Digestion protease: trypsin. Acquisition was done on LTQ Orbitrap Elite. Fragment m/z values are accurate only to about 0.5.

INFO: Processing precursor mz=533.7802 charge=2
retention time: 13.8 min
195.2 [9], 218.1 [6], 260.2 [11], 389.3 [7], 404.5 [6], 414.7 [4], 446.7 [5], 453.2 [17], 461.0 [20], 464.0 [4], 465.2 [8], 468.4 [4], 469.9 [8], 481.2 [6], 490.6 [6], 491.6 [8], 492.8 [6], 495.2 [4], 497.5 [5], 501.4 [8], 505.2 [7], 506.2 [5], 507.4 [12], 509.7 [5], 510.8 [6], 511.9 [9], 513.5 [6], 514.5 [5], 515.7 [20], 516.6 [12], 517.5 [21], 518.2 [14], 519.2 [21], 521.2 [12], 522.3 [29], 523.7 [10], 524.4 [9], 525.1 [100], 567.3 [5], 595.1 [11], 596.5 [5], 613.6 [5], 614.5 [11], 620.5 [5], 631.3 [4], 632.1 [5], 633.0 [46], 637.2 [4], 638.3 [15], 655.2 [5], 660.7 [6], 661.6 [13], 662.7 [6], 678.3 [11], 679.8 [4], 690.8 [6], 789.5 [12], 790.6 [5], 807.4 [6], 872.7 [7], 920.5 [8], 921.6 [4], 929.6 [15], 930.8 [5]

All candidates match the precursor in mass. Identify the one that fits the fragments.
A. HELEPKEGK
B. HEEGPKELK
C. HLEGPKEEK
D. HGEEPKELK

Choice D (HGEEPKELK).

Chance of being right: 99%
Peak assignments: 525.1 prec-H2O++, 517.5 y4, 461.0 b8++, 453.2 b4, 929.6 y8, 789.5 b7-H2O, 614.5 y5, 260.2 y2, 678.3 b6, 195.2 b2, 465.2 y8++, 920.5 b8, 389.3 y3, 807.4 b7, 930.8 y8 13C, 596.5 y5-H2O, 790.6 b7-H2O 13C, 921.6 b8 13C